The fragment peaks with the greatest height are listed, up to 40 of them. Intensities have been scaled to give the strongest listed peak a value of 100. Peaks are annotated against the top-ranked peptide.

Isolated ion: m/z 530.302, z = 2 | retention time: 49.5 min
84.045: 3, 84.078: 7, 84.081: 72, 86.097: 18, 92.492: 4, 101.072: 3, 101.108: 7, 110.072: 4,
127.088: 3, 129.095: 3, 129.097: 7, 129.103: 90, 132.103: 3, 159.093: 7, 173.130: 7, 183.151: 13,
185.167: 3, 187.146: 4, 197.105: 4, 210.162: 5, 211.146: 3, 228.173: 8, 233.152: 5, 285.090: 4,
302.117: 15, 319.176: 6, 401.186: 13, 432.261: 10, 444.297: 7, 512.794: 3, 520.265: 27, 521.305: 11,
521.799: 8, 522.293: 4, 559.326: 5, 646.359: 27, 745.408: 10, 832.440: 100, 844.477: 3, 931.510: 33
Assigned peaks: y3 +GRS at 319.176, y4 +I at 432.261, y6 +DV at 646.359, y7 +W at 832.440, y8 +V at 931.510, b2 +KV at 228.173, b2-H2O at 210.162, b2-NH3 at 211.146, a1 at 101.108, p-H2O 2+ at 521.305, p-NH3 2+ at 521.799, internal WD at 302.117, internal VWD at 401.186, immonium K-NH3 at 84.081, immonium L/I at 86.097, immonium W at 159.093
Shortlist:
1. KVWDVIGRS (almost certain)
Modified residues: none
Calculated monoisotopic mass: 1058.5873 Da
Intensity explained: 60%
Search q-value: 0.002
Protein's organism: Homo sapiens
Precursor neutral mass: 1058.589 Da
Order taken from the database: D4-V5, G7-S9

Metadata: The specimen is from Homo sapiens. Conditions of this sample: run type: fraction series; strain: SK-N-MC expressing HLA-A*02:01; material: cells; health: Ewing sarcoma; treatment: interferon gamma; dose: 100 IU/mL; time: 24 h; extract: HLA class I peptides (bb7.2 immunoprecipitation); fraction: 8. No protease digestion was performed before the peptides were measured. Recorded with HCD fragmentation (instrument: Orbitrap Fusion).